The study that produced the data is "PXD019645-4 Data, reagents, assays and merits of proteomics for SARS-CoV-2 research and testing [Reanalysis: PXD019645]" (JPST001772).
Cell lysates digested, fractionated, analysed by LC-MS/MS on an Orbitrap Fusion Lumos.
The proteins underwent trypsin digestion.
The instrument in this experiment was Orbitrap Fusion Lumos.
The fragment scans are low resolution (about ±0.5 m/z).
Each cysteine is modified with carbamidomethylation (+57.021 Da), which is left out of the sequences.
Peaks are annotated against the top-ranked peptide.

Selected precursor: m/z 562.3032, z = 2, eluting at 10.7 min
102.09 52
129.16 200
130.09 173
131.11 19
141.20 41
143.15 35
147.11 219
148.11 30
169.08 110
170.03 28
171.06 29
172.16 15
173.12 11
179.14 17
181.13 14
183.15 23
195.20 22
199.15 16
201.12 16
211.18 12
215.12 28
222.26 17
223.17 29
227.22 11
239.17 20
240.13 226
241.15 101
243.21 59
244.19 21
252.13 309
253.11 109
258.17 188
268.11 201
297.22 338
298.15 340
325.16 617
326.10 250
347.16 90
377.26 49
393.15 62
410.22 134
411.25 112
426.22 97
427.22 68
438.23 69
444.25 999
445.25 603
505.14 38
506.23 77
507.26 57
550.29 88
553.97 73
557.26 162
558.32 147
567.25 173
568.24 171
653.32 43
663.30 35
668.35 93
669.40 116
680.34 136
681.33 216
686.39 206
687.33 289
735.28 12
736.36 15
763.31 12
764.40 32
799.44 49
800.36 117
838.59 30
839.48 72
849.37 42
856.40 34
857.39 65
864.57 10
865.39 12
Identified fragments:
* 147.11 = y1+
* 438.23 = y3+
* 567.25 = y4+
* 680.34 = y5+
* 444.25 = b4+
* 557.26 = b5+
* 686.39 = b6+
* 849.37 = b7+
* 129.16 = y1-H2O+
* 258.17 = y2-NH3+
* 550.29 = y4-NH3+
* 663.30 = y5-NH3+
* 426.22 = b4-H2O+
* 668.35 = b6-H2O+
Top candidate: LQSDLEYKK (very high, 98%)
Modified residues: none
Calculated mass: 1122.5921 Da
Bonds covered: 5 of 8
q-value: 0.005
Neutral mass: 1122.592 Da
Order not fixed by the main ion series: L1-D4